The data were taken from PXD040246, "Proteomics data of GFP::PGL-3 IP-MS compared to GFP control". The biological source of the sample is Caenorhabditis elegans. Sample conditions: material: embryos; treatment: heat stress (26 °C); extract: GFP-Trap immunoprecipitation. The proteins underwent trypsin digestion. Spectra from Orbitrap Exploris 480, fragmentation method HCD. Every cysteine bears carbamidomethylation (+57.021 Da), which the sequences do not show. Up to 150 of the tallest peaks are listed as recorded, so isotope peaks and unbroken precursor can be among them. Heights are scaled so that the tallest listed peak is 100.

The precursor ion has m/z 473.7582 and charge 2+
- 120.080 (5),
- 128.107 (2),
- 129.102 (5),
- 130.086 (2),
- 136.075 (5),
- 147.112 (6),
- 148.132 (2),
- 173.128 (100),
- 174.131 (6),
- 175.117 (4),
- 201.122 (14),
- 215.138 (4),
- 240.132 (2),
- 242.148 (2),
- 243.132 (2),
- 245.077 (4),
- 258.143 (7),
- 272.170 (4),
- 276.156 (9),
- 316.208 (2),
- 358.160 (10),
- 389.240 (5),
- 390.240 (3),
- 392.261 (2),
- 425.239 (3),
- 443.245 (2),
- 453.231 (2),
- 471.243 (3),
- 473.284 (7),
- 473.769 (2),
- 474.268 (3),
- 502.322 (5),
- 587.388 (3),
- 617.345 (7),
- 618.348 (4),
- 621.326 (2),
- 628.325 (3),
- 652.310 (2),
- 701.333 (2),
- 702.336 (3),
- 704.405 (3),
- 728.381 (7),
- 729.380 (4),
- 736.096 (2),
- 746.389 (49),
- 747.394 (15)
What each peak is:
129.102,y1-H2O
130.086,y1-NH3
147.112,y1
173.128,a2
174.131,a2 13C
201.122,b2
215.138,int IE-CO
243.132,int IE
245.077,int ED
258.143,y2-H2O
276.156,y2
358.160,int IED
389.240,y3
390.240,y3 13C
471.243,int IEDL
502.322,y4
617.345,y5
618.348,y5 13C
728.381,y6-H2O
729.380,y6-H2O 13C
746.389,y6
747.394,y6 13C
Rank 1: SIEDLIEK
Confidence in the match: very high
Lower-ranked matches: none
Mods: none
Explained intensity: 79%
Bonds covered: 6 of 7
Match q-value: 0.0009
Taxon: Caenorhabditis elegans
Observed mass: 945.502 Da